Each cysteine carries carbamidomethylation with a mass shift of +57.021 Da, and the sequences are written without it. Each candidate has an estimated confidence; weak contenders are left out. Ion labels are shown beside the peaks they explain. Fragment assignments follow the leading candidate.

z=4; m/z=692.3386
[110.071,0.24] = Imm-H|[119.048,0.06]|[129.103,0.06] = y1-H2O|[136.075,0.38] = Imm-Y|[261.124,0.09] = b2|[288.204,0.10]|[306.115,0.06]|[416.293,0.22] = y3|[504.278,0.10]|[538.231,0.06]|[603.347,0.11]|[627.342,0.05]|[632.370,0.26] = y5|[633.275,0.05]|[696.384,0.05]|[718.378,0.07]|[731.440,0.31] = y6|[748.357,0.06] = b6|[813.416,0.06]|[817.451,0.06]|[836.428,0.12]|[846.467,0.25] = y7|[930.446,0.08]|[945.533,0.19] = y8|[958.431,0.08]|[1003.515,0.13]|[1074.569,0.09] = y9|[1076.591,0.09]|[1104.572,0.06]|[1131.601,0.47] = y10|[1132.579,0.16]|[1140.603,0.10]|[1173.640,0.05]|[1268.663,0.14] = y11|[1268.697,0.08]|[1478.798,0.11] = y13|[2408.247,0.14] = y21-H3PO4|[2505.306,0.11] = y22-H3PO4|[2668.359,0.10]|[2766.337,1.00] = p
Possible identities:
* YPSM[+15.9949]PRYPLS[+79.9663]PLHGEVDVSEIRK (85%)
* YPS[+79.9663]M[+15.9949]PRYPLSPLHGEVDVSEIRK (10%)
Precursor mass error: +0.2 ppm; Matched intensity: 69%; Observed mass: 2765.325 Da

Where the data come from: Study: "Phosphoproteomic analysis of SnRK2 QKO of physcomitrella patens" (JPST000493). Protease for the digest: trypsin. Note that the instrument was TripleTOF 5600.